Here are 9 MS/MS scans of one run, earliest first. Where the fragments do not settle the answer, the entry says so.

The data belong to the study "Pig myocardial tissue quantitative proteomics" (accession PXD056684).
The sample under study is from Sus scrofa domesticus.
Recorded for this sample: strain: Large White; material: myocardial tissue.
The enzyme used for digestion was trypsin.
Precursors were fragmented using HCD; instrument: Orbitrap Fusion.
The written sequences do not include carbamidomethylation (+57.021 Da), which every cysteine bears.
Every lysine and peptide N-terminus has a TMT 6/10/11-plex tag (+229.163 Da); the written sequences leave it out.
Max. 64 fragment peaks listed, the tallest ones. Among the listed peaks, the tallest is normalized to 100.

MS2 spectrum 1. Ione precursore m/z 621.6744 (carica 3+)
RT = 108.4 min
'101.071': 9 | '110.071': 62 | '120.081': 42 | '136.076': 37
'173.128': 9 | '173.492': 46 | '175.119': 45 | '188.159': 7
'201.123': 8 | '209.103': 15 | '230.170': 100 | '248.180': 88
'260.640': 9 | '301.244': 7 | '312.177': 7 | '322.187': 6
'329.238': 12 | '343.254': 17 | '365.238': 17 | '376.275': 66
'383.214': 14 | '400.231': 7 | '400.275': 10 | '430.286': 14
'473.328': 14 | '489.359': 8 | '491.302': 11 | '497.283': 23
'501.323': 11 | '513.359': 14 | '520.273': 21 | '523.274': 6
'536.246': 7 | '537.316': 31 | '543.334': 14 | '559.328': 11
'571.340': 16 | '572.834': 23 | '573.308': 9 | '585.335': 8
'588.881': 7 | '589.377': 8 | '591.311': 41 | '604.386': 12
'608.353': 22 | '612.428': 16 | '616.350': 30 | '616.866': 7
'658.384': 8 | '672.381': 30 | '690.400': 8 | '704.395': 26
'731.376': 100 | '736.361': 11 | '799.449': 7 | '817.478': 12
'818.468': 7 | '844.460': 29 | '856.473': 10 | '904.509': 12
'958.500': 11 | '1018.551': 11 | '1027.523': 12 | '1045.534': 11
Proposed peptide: LSADDLNSLIAHAHR via the M+1 peak
How sure: 99%
Close rivals: none close
Theoretical neutral mass: 1861.0009 Da
Neutral mass: 1862.001 Da (M+1 peak)
Annotated peaks: y1 = 175.119; y2 = 312.177; y3 = 383.214; y4 = 520.273; y4++ = 260.640; y5 = 591.311; y6 = 704.395; y7 = 817.478; y8 = 904.509; y9 = 1018.551; b1 = 343.254; b2 = 430.286; b3 = 501.323; b4 = 616.350; b5 = 731.376; b6 = 844.460; b7 = 958.500; b8 = 1045.534; b8-H2O = 1027.523; a3 = 473.328; int IAH = 322.187; immonium H = 110.071; intact tag = 230.170

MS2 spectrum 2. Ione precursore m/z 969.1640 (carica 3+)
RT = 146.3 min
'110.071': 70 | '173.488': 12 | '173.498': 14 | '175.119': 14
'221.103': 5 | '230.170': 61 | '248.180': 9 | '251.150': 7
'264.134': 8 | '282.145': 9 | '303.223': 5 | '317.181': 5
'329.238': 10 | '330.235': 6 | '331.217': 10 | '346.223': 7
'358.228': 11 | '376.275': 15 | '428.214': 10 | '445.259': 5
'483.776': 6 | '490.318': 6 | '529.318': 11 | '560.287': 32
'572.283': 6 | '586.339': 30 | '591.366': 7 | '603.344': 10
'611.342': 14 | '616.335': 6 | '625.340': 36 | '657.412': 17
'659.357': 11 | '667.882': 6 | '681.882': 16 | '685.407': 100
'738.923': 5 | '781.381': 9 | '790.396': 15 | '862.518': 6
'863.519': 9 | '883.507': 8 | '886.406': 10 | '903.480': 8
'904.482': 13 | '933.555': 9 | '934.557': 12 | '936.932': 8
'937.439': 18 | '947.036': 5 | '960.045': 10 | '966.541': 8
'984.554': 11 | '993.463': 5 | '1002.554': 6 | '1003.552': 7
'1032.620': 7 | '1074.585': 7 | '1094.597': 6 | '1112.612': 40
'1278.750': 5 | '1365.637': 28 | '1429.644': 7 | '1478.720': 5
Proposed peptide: VAEGVPTTQHLLP[Oxidation]GLMEGQEYSFR via the M+1 peak
How sure: 60%
Close rivals: VAEGVPTTQHLLPGLM[Oxidation]EGQEYSFR via the M+1 peak, probability 35%
The site of the modification is ambiguous.
Neutral mass: 2904.470 Da (M+1 peak)
Annotated peaks under the best match: y1 = 175.119; y4 = 572.283; y7 = 886.406; y12 = 1429.644; b1 = 329.238; b3 = 529.318; b4 = 586.339; b5 = 685.407; b7 = 883.507; b8 = 984.554; b9 = 1112.612; b10++ = 625.340; b11++ = 681.882; b8-H2O = 966.541; b9-H2O = 1094.597; b10-H2O++ = 616.335; a5 = 657.412; int HL = 251.150; int PTTQ = 428.214; immonium H = 110.071; intact tag = 230.170

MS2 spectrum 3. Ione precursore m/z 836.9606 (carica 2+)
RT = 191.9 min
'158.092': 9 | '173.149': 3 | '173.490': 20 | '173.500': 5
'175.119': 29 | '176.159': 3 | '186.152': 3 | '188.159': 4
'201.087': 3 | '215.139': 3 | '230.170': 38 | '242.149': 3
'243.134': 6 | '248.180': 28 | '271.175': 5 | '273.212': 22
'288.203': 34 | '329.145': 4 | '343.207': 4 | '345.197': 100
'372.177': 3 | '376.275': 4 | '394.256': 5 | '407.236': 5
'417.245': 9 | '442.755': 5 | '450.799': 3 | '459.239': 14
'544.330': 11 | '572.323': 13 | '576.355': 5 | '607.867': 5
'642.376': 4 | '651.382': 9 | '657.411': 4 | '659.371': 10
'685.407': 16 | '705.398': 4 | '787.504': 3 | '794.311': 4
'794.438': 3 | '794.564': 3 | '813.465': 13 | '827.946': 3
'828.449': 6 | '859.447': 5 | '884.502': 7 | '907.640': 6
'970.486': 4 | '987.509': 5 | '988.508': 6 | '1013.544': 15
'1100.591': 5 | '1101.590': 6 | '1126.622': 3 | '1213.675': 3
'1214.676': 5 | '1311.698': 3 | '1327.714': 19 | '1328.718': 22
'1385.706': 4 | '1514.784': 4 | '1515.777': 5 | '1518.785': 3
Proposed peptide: DRARAEEAAGQLR via the M+1 peak
How sure: 70%
Close rivals: something else, probability 30%
Neutral mass: 1671.907 Da (M+1 peak)
Annotated peaks: y1 = 175.119; y2 = 288.203; y12 = 1327.714; b1 = 345.197; y1-NH3 = 158.092; y2-NH3 = 271.175; precursor-NH3++ = 827.946; int EAAG = 329.145; intact tag = 230.170; precursor-NH3++ isotope = 828.449; y12 isotope = 1328.718

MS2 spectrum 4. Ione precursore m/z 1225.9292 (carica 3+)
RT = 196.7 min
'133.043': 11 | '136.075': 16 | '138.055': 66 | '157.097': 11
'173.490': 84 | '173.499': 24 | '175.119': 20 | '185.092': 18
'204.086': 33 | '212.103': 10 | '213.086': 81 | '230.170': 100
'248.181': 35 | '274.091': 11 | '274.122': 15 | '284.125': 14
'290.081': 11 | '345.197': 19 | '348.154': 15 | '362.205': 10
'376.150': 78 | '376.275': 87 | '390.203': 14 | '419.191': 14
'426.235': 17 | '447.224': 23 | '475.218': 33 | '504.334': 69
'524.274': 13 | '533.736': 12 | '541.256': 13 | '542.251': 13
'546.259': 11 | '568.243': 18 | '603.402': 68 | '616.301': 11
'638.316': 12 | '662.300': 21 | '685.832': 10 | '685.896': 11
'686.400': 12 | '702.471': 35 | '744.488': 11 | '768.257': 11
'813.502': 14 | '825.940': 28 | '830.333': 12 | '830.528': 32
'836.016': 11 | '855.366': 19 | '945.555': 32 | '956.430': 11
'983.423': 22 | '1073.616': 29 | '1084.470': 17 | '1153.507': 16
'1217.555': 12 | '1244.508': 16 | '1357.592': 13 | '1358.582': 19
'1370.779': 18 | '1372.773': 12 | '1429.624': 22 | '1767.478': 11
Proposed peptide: YMNCGQTCIAPDYVLCEPSLQDQVVQK via the M+1 peak
How sure: 99%
Close rivals: none close
Theoretical neutral mass: 3673.7654 Da
Neutral mass: 3674.766 Da (M+1 peak)
Annotated peaks: y1 = 376.275; y2 = 504.334; y3 = 603.402; y4 = 702.471; y5 = 830.528; y6 = 945.555; y7 = 1073.616; y10 = 1370.779; y10++ = 685.896; b2 = 524.274; b3 = 638.316; b5 = 855.366; b6 = 983.423; b7 = 1084.470; b8 = 1244.508; b9 = 1357.592; y5-NH3 = 813.502; int APD = 284.125; int PDY = 376.150; int PSLQ = 426.235; int PDYV = 475.218; immonium C(cam) = 133.043; immonium Y = 136.075; intact tag = 230.170; y10++ isotope = 686.400

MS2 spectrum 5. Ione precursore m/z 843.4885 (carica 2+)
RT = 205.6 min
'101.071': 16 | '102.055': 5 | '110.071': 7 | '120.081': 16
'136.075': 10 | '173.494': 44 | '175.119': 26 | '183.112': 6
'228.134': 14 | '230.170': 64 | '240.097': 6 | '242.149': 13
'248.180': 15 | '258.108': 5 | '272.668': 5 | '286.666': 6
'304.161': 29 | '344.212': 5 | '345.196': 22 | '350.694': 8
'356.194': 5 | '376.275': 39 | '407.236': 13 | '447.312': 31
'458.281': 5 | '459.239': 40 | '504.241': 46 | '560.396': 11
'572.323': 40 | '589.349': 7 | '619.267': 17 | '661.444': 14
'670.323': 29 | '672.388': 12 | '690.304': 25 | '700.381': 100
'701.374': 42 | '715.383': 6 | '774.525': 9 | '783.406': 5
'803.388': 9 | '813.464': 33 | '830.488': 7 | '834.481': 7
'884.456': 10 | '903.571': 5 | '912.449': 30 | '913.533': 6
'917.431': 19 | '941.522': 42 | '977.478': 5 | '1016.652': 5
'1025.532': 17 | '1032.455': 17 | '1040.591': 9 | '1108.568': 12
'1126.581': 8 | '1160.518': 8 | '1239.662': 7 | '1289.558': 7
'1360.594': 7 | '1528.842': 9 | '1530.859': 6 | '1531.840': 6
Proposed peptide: DID[Dehydrated]DLELTLAK
How sure: 45%
Close rivals: DIDD[Dehydrated]LELTLAK, probability 45%
The site of the modification is ambiguous.
Neutral mass: 1684.962 Da
Annotated peaks under the best match: y1 = 376.275; y2 = 447.312; y3 = 560.396; y4 = 661.444; y5 = 774.525; y6 = 903.571; y7 = 1016.652; b1 = 345.196; b2 = 458.281; b4 = 670.323; b5 = 783.406; b6 = 912.449; b7 = 1025.532; b8 = 1126.581; b9 = 1239.662; b8-H2O = 1108.568; a6 = 884.456; precursor-H2O++ = 834.481; immonium E = 102.055; intact tag = 230.170

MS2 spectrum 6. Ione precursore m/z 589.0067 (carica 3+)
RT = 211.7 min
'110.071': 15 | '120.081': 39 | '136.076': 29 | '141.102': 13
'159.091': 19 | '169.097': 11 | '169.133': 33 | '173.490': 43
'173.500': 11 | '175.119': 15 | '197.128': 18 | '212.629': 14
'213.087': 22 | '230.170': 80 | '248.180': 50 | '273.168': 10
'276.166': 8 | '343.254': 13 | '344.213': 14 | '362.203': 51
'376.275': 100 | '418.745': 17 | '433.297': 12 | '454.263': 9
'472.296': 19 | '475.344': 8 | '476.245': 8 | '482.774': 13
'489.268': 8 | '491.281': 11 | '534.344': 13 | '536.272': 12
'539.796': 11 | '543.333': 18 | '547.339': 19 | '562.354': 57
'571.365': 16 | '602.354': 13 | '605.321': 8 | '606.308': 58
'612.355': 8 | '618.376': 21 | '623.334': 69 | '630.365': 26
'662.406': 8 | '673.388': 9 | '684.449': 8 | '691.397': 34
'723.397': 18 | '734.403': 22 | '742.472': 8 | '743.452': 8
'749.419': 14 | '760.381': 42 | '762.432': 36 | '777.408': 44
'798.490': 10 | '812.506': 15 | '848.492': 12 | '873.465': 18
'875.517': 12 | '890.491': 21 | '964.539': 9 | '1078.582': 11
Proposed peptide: GHEGILYFIEK via the M+1 peak
How sure: 90%
Close rivals: none close
Theoretical neutral mass: 1763.0024 Da
Neutral mass: 1763.998 Da (M+1 peak)
Annotated peaks: y1 = 376.275; b2++ = 212.629; b5 = 723.397; b5++ = 362.203; b6++ = 418.745; immonium H = 110.071; immonium F = 120.081; immonium Y = 136.076; intact tag = 230.170

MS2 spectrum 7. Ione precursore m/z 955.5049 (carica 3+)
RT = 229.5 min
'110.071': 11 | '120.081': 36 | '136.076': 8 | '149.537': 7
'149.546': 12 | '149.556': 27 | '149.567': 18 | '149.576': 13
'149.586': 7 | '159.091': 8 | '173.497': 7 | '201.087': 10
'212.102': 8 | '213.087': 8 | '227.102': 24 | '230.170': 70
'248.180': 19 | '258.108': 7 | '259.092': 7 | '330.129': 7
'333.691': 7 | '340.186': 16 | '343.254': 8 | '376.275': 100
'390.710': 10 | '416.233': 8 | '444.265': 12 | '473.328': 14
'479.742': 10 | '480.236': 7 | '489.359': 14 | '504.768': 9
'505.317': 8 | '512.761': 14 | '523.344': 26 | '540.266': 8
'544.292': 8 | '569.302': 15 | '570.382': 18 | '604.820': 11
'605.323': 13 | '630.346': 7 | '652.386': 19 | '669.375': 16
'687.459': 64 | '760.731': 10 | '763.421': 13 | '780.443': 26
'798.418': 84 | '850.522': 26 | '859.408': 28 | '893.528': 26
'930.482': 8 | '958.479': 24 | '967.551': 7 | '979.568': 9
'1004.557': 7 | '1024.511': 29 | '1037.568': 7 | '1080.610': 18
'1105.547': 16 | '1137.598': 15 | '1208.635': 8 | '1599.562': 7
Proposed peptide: VDGPAEPELAEEFAVTEYPTLK via the M+1 peak
How sure: 99%
Close rivals: none close
Theoretical neutral mass: 2862.4945 Da
Neutral mass: 2863.493 Da (M+1 peak)
Annotated peaks: y1 = 376.275; y2 = 489.359; y4 = 687.459; y5 = 850.522; y6 = 979.568; y7 = 1080.610; b2 = 444.265; b5 = 669.375; b6 = 798.418; b8 = 1024.511; b9 = 1137.598; b10 = 1208.635; int AEE = 330.129; int PEL = 340.186; int PELAE = 540.266; immonium F = 120.081; immonium Y = 136.076; intact tag = 230.170

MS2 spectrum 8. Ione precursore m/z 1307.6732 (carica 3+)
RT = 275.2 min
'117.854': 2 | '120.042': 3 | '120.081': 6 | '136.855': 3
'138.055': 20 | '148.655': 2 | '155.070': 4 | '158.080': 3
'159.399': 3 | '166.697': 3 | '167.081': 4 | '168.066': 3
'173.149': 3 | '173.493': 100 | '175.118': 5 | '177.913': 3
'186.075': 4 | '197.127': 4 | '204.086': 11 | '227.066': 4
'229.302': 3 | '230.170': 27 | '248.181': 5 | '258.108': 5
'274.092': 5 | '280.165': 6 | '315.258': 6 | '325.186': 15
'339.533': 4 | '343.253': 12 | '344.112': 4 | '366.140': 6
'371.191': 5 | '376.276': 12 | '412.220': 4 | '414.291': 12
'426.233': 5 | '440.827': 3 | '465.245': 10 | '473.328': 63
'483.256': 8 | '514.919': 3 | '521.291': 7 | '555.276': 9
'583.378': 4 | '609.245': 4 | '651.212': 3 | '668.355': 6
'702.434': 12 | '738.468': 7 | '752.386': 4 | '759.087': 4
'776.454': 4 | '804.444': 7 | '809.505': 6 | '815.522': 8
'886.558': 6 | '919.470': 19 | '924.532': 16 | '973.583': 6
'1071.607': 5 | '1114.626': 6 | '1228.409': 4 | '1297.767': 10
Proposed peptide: GFSPSVDWDTVDFDSAPSIQELPVQSAITQPK via the M+1 peak
How sure: 90%
Close rivals: none close
Theoretical neutral mass: 3918.9933 Da
Protein's organism: Sus scrofa
Neutral mass: 3919.998 Da (M+1 peak)
Annotated peaks: y1 = 376.276; y2 = 473.328; y4 = 702.434; y5 = 815.522; y6 = 886.558; y7 = 973.583; y10 = 1297.767; b3 = 521.291; b6 = 804.444; b7 = 919.470; y3-H2O = 583.378; a6 = 776.454; int PVQ = 325.186; int IQE = 371.191; int PVQS = 412.220; int PSIQ = 426.233; int PVQSA = 483.256; int PSIQE = 555.276; immonium F = 120.081; intact tag = 230.170

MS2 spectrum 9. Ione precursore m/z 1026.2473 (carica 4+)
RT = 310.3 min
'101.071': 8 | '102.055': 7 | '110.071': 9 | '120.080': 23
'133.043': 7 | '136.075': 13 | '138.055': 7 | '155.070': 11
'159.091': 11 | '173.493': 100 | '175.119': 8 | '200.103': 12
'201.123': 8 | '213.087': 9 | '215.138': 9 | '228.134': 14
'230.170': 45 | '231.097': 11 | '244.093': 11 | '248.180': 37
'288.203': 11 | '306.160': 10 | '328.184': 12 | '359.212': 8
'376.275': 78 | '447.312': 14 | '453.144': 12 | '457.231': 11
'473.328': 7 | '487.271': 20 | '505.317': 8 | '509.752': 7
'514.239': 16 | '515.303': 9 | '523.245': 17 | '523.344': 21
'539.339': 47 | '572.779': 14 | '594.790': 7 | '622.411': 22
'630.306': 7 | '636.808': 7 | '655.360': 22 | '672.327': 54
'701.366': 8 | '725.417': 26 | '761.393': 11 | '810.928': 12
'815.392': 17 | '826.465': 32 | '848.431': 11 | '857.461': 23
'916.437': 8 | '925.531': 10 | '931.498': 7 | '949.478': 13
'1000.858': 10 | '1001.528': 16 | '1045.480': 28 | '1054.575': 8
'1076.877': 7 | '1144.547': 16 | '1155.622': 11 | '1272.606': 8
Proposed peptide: EQPACTEVQAMAGASATLNCEVAQAQTEVTWYK via the M+1 peak
How sure: 50%
Close rivals: EQPACTEVQAMAGASATLN[Deamidated]CEVAQAQTEVTWYK, probability 30%; EQPACTEVQAMAGASATLNCEVAQ[Deamidated]AQTEVTWYK, probability 5%; something else, probability 15%
The 1 Da shift has two readings: isotope or deamidation.
Protein's organism: Sus scrofa
Neutral mass: 4100.960 Da (M+1 peak)
Annotated peaks under the best match: y1 = 376.275; y2 = 539.339; y3 = 725.417; y4 = 826.465; y5 = 925.531; y6 = 1054.575; y7 = 1155.622; b1 = 359.212; b2 = 487.271; b4 = 655.360; b5 = 815.392; b6 = 916.437; b7 = 1045.480; b8 = 1144.547; b9 = 1272.606; int AGA = 200.103; immonium Q = 101.071; immonium E = 102.055; immonium C(cam) = 133.043; immonium Y = 136.075; immonium W = 159.091; intact tag = 230.170